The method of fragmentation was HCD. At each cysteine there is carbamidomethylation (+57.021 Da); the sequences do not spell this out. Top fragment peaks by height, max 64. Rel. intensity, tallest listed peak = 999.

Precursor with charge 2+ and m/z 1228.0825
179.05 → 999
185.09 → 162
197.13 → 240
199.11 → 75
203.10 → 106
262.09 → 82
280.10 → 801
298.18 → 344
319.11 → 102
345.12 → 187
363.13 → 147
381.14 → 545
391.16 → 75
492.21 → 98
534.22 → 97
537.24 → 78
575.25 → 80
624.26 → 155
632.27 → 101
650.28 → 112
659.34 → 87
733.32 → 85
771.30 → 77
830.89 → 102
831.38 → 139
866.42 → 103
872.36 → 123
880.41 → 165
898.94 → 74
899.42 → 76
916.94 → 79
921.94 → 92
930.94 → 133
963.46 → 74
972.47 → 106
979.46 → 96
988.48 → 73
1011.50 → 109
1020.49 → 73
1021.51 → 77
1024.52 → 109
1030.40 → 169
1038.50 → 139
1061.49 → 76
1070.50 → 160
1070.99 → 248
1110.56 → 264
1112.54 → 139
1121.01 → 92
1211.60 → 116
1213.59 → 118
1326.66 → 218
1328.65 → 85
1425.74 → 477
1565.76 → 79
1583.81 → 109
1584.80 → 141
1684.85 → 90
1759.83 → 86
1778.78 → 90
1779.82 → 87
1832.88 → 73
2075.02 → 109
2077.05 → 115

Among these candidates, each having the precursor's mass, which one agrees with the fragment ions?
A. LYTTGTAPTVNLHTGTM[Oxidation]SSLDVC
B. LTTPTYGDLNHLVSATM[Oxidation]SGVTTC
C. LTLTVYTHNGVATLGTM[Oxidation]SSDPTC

Answer: B

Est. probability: 0.99
Explained peaks:
- y1, 179.05
- y2, 280.10
- y3, 381.14
- y5, 537.24
- y6, 624.26
- y7, 771.30
- y8, 872.36
- y10, 1030.40
- y17, 1778.78
- y20++, 1070.50
- y21++, 1121.01
- b11, 1213.59
- b12, 1326.66
- b13, 1425.74
- b15, 1583.81
- b16, 1684.85
- b19++, 988.48
- b20, 2075.02
- y2-H2O, 262.09
- y3-H2O, 363.13
- y20-H2O++, 1061.49
- b2-H2O, 197.13
- b3-H2O, 298.18
- b6-H2O, 659.34
- b8-H2O, 831.38
- b19-H2O++, 979.46
- TT-H2O internal, 185.09
- TP internal, 199.11
- TT internal, 203.10
- M[Oxidation]SGV internal, 391.16
- PTYGD internal, 534.22
- y20++ iso1, 1070.99